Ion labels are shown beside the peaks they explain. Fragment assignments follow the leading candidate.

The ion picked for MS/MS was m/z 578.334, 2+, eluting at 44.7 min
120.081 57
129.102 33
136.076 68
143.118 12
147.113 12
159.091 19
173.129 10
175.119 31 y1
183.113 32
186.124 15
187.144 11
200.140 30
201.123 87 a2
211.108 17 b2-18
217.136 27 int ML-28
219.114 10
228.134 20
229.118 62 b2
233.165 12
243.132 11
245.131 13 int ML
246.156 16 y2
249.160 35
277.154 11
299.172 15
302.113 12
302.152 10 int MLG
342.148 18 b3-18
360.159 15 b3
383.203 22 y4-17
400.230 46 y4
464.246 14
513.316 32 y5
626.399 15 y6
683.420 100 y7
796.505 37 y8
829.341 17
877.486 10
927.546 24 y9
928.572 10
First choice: EVMLGILPGAR
Est. probability: 0.99
Mods: none; Molecular formula: C51H90N14O14S; Theoretical neutral mass: 1154.6482 Da; Share of listed intensity explained: 54%; Backbone bonds with an ion: 8 of 10; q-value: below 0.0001; Organism: Mus musculus; Order not shown by the fragments: E1-V2, P8-G9

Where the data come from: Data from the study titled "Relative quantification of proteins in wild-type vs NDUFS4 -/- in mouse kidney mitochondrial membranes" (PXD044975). The sample is from Mus musculus. Sample details: material: kidney mitochondrial membranes; genotype: wild type; health: healthy; time: age 4-5 weeks. Digestion was done with trypsin. MS instrument: Q Exactive HF | fragmentation: HCD.